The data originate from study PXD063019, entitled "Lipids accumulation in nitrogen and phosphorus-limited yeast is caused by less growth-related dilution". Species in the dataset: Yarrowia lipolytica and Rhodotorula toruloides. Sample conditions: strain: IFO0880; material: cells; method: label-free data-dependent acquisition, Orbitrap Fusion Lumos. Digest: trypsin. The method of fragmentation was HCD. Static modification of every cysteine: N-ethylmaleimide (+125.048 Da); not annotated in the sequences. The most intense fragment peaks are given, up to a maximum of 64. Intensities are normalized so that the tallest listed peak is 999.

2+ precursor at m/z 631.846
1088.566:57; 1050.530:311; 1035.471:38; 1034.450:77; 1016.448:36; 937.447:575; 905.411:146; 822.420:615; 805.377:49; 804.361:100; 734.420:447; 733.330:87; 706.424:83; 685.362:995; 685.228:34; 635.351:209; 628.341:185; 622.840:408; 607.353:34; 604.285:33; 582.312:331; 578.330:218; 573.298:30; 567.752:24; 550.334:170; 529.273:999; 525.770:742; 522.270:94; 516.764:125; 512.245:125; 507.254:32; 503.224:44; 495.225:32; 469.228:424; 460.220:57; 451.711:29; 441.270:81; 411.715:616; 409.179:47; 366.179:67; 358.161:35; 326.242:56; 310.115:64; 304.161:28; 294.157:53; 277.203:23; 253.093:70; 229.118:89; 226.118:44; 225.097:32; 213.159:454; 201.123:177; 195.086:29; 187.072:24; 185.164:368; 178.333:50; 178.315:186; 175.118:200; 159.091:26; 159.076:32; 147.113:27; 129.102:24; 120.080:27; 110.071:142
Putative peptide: VLIDHGVPQER
Match probability: 0.99
Lower-ranked matches: -
PTMs: none; Molecular formula: C55H91N17O17; Calculated mass: 1261.6779 Da; Backbone bonds with an ion: 9 of 10; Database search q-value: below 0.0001; Termini: one end was not made by the enzyme
Peak assignments: 110.071 -> imm H | 175.118 -> y1 | 185.164 -> a2 | 195.086 -> int HG | 201.123 -> int ID-CO | 213.159 -> b2 | 225.097 -> int DH-CO | 226.118 -> int PQ | 229.118 -> int ID | 253.093 -> int DH | 294.157 -> int HGV | 304.161 -> y2 | 310.115 -> int DHG | 326.242 -> b3 | 366.179 -> int IDH | 411.715 -> y7^2 | 441.270 -> b4 | 460.220 -> y8-H2O^2 | 469.228 -> y8^2 | 512.245 -> y4-NH3 | 516.764 -> y9-H2O^2 | 525.770 -> y9^2 | 529.273 -> y4 | 550.334 -> a5 | 578.330 -> b5 | 582.312 -> y10^2 | 607.353 -> a6 | 622.840 -> prec-H2O^2 | 628.341 -> y5 | 635.351 -> b6 | 685.362 -> y6 | 706.424 -> a7 | 734.420 -> b7 | 822.420 -> y7 | 937.447 -> y8 | 1050.530 -> y9 | 1088.566 -> b10